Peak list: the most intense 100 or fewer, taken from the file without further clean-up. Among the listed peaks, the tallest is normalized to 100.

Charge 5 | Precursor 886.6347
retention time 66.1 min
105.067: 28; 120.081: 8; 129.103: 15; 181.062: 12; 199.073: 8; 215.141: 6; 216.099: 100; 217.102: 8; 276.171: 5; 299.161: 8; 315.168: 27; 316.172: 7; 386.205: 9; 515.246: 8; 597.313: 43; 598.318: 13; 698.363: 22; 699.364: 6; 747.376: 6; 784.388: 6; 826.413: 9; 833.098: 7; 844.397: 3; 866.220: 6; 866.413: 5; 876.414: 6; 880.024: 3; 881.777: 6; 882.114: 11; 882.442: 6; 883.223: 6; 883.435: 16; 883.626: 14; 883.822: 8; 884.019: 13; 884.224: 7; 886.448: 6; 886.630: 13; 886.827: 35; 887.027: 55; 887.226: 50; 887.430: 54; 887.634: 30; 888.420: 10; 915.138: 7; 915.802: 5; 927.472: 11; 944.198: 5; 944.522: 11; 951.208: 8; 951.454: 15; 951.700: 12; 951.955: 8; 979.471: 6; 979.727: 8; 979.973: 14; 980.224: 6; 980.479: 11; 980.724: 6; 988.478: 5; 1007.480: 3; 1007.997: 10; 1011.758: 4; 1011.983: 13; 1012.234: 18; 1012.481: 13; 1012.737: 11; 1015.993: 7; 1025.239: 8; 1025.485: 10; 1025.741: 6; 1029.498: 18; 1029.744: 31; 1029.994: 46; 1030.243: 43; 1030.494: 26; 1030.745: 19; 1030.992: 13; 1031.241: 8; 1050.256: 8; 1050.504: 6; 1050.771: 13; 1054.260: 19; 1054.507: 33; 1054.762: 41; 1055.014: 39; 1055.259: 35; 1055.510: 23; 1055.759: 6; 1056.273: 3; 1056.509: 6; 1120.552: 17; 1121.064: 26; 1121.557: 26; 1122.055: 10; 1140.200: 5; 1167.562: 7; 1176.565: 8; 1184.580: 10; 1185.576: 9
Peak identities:
y5: 597.313
y5^2: 299.161
y6 +T: 698.363
y7 +Q: 826.413
y8 +T: 927.472
y10 +QE: 1184.580
y19^2: 1120.552
y19^3: 747.376
y22^3 +FKQ: 881.777
b2 +SQ: 216.099
b3 +V: 315.168
b4 +A: 386.205
b5 +E: 515.246
y10-NH3: 1167.562
y15-NH3^2: 883.435
b2-NH3: 199.073
prec-NH3^5: 883.223
prec^5: 886.630
Imm-F: 120.081
b2 iso1: 217.102
b3 iso1: 316.172
y5 iso1: 598.318
y6 iso1: 699.364
y22^3 iso1: 882.114
y22^3 iso2: 882.442
prec^5 iso1: 886.827
prec^5 iso2: 887.027
prec^5 iso3: 887.226
y10 iso1: 1185.576
Candidate: SQVAELNDDDKDDEIVFKQPISC[Carbamidomethyl]VKEEIQETQTPTHSR
Confidence: fairly high, 90%
Elemental formula: C186H298N52O71S
Monoisotopic mass: 4428.1027 Da
Explained intensity: 35%
Cleavages seen: 11 of 37
Protein match: MKI67 FHA domain-interacting nucleolar phosphoprotein (NIFK, Q9BYG3)
Position in protein: 247-284

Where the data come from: This one is from Homo sapiens. Experimental condition: extract: whole proteome; method: triplex SILAC (light/medium/heavy), basic reversed-phase fractionation, Q Exactive; silac mix: light DMSO, medium lenalidomide 1 uM, heavy lenalidomide 10 uM; fraction: 20. Proteins were subjected to digestion with trypsin. MS2 fragmentation method: HCD.